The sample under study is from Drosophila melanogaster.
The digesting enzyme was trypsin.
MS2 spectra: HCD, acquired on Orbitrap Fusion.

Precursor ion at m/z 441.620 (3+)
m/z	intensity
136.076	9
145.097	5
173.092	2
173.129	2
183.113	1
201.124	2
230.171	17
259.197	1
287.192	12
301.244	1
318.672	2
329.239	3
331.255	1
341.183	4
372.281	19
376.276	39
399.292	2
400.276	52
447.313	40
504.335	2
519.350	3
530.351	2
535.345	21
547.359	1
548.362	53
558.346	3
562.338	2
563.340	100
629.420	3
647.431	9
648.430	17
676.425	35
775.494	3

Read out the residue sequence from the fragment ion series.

The precursor is at m/z 441.620, its charge is 3+, and its neutral mass is 1321.838 Da.

y-ion ladder, read starting at the C-terminus, from H2O plus a proton (19.018):
y1 376.276: +357.258 = K(+229.16)
y2 447.313: +71.037 = A
y3 548.362: +101.049 = T
y4 647.431: +99.069 = V
Step from the final y ion to the whole peptide (MH+): 675.41 = a gap, not read here

The b ions, taken from the N-terminus, build up from a proton (1.007):
b1 287.192: +286.185 = G with the terminal +229.16
b2 400.276: +113.084 = L/I
b3 563.340: +163.064 = Y
b4 676.425: +113.085 = L/I
b5 775.494: +99.069 = V
Remaining mass between the last b ion and MH+ - H2O: 529.34 = a gap, not read here

Calculated mass 1321.838 Da; matched peptide [+229.1629]-GIYIVTAK[+229.1629]. The masses do not tell L from I, so that choice is not read from the ladders.

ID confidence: very strong
Fragment ions: y1 376.276, y2 447.313, y3 548.362, y4 647.431, b1 287.192, b2 400.276, b3 563.340, b4 676.425, b5 775.494, y3-H2O 530.351, y4-H2O 629.420, a1 259.197, a2 372.281, a3 535.345, a4 648.430, int TA-CO 145.097, int TA 173.092, int VT-CO 173.129, int VT-H2O 183.113, int VT 201.124, Y immonium 136.076, intact tag 230.171